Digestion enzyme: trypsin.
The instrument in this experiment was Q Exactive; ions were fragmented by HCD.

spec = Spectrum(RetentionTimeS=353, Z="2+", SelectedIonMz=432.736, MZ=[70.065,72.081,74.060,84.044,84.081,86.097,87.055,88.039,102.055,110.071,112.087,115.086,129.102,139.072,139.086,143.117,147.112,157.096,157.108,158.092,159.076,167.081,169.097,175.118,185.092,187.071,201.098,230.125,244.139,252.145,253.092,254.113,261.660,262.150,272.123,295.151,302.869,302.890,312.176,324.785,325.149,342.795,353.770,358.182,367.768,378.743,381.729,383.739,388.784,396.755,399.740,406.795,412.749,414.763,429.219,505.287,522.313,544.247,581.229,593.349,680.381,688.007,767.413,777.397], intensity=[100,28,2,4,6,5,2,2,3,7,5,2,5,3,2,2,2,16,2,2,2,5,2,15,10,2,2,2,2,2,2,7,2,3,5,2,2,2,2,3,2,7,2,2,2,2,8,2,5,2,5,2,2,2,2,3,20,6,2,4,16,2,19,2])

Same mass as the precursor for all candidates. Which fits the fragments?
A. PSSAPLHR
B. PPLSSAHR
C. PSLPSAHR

Answer: A (PSSAPLHR). How many b and y ions match? 9 for A, 3 for B and 5 for C.

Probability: 0.99
Peak identities:
70.065,imm. P
86.097,imm. L/I
110.071,imm. H
112.087,imm. R-NH3
157.096,a(2)
157.108,y(1)-H2O
158.092,y(1)-NH3
159.076,int. SA
167.081,b(2)-H2O
169.097,int. AP
175.118,y(1)
185.092,b(2)
254.113,b(3)-H2O
261.660,y(4)++
272.123,b(3)
295.151,y(2)-NH3
312.176,y(2)
325.149,b(4)-H2O
505.287,y(4)-NH3
522.313,y(4)
593.349,y(5)
680.381,y(6)
767.413,y(7)